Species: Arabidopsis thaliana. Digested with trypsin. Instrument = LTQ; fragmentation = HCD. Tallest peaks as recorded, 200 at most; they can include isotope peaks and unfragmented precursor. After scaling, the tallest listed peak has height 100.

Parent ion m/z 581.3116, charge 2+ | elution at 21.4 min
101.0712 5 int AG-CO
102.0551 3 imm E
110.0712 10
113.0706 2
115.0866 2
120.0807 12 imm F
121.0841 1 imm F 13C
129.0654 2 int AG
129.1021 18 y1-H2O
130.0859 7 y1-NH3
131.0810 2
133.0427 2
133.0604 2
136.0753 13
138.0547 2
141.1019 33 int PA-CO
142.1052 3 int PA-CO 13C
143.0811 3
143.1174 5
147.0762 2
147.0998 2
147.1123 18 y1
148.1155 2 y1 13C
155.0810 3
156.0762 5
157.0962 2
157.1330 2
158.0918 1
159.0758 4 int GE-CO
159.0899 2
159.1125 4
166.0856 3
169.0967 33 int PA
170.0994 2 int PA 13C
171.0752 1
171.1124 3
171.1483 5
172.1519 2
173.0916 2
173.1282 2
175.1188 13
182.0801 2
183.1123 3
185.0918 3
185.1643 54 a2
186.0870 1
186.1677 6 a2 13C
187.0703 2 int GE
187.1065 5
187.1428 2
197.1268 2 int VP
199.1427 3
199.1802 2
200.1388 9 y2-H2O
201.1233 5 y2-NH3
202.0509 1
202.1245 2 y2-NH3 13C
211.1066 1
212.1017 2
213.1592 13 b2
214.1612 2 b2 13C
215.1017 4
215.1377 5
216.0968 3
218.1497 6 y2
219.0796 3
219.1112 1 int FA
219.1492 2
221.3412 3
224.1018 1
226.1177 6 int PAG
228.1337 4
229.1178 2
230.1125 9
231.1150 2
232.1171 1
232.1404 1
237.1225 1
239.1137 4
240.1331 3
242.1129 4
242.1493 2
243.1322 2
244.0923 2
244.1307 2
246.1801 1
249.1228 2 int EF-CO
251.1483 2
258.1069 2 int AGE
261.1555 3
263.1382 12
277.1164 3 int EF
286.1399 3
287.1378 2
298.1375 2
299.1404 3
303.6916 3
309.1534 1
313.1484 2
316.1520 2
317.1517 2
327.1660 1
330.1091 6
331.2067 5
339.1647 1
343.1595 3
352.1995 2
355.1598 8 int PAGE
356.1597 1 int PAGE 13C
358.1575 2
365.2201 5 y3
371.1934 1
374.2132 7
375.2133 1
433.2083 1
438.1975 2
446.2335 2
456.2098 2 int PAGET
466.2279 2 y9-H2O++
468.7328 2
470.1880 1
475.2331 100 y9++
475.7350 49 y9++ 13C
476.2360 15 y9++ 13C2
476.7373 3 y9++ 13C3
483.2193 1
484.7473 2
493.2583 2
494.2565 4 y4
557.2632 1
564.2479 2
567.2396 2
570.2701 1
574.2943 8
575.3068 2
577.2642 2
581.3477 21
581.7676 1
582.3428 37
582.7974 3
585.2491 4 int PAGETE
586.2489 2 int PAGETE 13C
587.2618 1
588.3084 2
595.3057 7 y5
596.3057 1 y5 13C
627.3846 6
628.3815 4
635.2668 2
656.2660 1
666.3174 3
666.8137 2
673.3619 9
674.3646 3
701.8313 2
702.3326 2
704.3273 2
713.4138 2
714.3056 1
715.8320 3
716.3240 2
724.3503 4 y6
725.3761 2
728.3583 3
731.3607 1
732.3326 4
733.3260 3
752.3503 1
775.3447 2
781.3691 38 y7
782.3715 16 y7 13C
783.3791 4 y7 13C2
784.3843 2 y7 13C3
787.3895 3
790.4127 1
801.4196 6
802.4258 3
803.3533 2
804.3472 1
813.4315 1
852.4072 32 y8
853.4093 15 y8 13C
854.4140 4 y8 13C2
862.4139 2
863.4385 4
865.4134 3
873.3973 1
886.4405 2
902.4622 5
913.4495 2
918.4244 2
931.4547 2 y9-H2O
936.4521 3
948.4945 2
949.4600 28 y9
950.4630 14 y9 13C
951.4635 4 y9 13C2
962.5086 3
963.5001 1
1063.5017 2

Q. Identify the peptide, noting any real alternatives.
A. LVPAGETEFAK (almost certain, 99%)

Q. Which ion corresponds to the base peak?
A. The identity of the m/z 475.2331 peak is y9++: the last 9 residues (PAGETEFAK), charge 2+.